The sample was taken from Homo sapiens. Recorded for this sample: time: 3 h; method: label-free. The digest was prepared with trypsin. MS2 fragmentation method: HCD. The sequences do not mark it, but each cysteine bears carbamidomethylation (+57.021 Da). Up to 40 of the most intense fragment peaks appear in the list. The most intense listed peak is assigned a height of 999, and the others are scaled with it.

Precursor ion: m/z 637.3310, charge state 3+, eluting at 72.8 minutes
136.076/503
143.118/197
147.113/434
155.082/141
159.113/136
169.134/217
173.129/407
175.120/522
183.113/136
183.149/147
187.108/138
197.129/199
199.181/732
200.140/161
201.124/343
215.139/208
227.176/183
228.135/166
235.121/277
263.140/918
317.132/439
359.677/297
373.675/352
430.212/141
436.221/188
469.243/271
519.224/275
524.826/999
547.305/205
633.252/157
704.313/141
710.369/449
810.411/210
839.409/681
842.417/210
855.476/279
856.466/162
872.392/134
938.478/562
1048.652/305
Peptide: LLPHM(+15.99)HNIVEYMLQR, 0.99
Elemental formula: C85H136N24O22S2
Precursor mass error: +0.5 ppm
Explained intensity: 34%
Bonds covered: 6 of 14
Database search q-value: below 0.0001
Observed mass: 1908.971 Da
Order not shown by the fragments: P3-I8, M12-Q14
Assignments:
y_1 +R	175.120
y_4 +MLQ	547.305
y_5 +Y	710.369
y_6 +E	839.409
y_7 +V	938.478
y_13^2+	842.417
b_2 +LL	227.176
y_13-CH4SO^2+	810.411
a_2	199.181
immonium Y	136.076